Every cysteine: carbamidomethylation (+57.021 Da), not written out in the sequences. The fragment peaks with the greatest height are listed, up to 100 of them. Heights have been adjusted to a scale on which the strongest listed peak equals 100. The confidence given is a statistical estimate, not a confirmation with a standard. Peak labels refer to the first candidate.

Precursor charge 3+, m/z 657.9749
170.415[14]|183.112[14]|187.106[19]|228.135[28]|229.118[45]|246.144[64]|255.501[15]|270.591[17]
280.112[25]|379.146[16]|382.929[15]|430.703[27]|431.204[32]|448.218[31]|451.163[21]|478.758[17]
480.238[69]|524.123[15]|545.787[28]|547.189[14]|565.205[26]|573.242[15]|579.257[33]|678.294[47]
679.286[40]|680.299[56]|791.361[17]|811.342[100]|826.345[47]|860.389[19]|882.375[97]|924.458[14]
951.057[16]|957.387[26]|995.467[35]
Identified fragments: 448.218 (y4), 579.257 (y5), 680.299 (y6), 811.342 (y7), 882.375 (y8), 995.467 (y9), 379.146 (b3), 565.205 (b5), 678.294 (b6), 791.361 (b7), 547.189 (b5-H2O), 860.389 (b8-H2O), 280.112 (a2), 187.106 (internal-SV), 229.118 (internal-DI)
Match: CFAADIISVLAMTMSGER
Est. probability: 0.90
Mods: only the fixed ones
Calculated mass: 1970.9264 Da
Explained intensity: 52%
Backbone bonds with an ion: 10 of 17
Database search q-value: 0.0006
Observed mass: 1970.903 Da
Residues the ladder does not order: C1-A3, A4-D5, S8-V9, S15-R18

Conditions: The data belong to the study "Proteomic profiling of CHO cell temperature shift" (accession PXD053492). Organism of origin: Cricetulus griseus. Cells were lysed in RIPA buffer with sonication, then digested with trypsin by semi-automated SP3. Peptides were separated by nano C18 reversed-phase LC with a 150 min gradient and analysed by Orbitrap DDA (top 20 HCD) in positive mode. Sample details: strain: CHO-K1 (monoclonal antibody producing); material: cells; medium: SFM-II; treatment: 37 °C (no shift). Proteolysis: trypsin. Fragmentation by HCD; spectra measured on Orbitrap Eclipse.